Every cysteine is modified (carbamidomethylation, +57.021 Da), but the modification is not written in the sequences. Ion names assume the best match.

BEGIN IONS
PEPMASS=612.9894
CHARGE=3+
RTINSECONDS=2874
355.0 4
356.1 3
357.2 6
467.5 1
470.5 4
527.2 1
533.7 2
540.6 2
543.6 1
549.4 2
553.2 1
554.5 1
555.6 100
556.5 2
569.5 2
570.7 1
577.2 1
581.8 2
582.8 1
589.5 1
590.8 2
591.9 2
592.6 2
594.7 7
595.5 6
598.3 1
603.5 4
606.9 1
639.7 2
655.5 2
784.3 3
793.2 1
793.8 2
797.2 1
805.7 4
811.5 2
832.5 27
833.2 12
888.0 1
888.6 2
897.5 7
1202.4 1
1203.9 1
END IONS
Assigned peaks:
555.6	y13+++
832.5	y13++
897.5	y7
470.5	b8++
811.5	b7
655.5	y5
540.6	y4
ID: ATPEEK(+42.01)LKLEDFFAR picked at isotope +1
Chance of being right: 55%
Alternative assignments: ATPEEKLK(+42.01)LEDFFAR picked at isotope +1 (40%)
Positional isomers that this scan does not fully resolve.
Protein's organism: Homo sapiens

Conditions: Sample species: Homo sapiens. The sample: strain: HEK293T; material: Flag-immunopurified G6PD from cells; genotype: G6PD site-specific acetyl-lysine K95; extract: in-gel trypsin digest of G6PD band. enzyme=trypsin. How were the spectra acquired? On LTQ Orbitrap, using CID. Fragment tolerance: 0.5 m/z.